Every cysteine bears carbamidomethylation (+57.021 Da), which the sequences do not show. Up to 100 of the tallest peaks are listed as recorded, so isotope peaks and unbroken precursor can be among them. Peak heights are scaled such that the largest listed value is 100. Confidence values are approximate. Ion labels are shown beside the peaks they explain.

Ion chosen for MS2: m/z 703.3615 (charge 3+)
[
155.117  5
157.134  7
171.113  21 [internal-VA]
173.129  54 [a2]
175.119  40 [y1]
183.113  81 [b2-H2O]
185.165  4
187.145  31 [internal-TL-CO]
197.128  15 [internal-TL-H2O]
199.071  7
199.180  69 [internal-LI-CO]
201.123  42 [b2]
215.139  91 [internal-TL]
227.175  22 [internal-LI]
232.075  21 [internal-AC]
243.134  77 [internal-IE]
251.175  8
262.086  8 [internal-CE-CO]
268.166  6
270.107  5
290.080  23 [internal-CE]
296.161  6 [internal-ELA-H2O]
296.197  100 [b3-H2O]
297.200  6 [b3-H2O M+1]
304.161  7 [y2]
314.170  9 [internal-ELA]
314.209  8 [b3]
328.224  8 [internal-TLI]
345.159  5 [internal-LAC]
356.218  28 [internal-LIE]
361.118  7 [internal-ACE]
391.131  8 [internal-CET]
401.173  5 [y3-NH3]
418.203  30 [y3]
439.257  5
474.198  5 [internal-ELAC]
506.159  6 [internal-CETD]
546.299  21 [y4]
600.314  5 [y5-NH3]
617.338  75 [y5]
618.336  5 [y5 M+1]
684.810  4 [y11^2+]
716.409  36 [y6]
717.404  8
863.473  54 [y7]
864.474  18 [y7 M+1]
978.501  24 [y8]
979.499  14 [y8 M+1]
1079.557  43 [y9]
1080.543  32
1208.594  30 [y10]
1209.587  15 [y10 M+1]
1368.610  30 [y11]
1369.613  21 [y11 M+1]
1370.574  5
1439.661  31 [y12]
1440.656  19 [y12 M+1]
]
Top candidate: VTLIELACETDFVAKNER
Match confidence: 50%
Also possible: VTLLELACETDFVAKNER 50%
Mass alone cannot separate the I and L versions.
Precursor neutral mass: 2107.063 Da

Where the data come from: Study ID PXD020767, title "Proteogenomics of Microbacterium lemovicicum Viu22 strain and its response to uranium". The sample was sourced from Microbacterium sp. LEw-1055. Sample conditions: strain: Viu22. Digest: trypsin. For these measurements the instrument was Q Exactive HF.